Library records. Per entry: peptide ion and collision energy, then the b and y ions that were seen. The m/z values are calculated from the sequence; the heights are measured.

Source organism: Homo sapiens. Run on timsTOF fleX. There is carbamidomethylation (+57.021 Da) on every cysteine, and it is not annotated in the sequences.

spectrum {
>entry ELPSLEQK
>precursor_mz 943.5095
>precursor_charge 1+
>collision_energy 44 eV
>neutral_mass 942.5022
# M/Z	rel. int.	annotation
404.214	26	y3
427.219	24	b4
517.298	28	y4
540.303	21	b5
669.345	28	b6
701.383	100	y6
797.404	19	b7
814.467	17	y7
}

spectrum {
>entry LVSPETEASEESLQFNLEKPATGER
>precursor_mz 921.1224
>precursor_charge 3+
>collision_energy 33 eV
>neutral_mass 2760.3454
# M/Z	rel. int.	annotation
300.192	100	b3
627.335	36	b6
630.321	50	y6
827.415	21	b8
924.460	8	y16^2
1068.016	40	y19^2
1118.540	41	y20^2
1183.061	50	y21^2
1231.588	50	y22^2
1275.104	41	y23^2
}

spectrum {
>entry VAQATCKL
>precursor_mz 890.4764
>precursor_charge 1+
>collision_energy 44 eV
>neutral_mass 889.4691
# M/Z	rel. int.	annotation
420.228	100	y3
471.256	92	b5
521.275	72	y4
592.312	77	y5
631.287	57	b6
720.371	48	y6
759.382	82	b7
791.408	53	y7
}

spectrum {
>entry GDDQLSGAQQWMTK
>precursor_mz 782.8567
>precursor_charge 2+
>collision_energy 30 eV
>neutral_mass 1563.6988
# M/Z	rel. int.	annotation
379.201	78	y3
529.225	83	b5
565.280	66	y4
616.257	61	b6
693.339	44	y5
744.316	100	b8
821.397	66	y6
872.374	61	b9
949.456	82	y8
1000.433	52	b10
1036.488	82	y9
1149.572	13	y10
}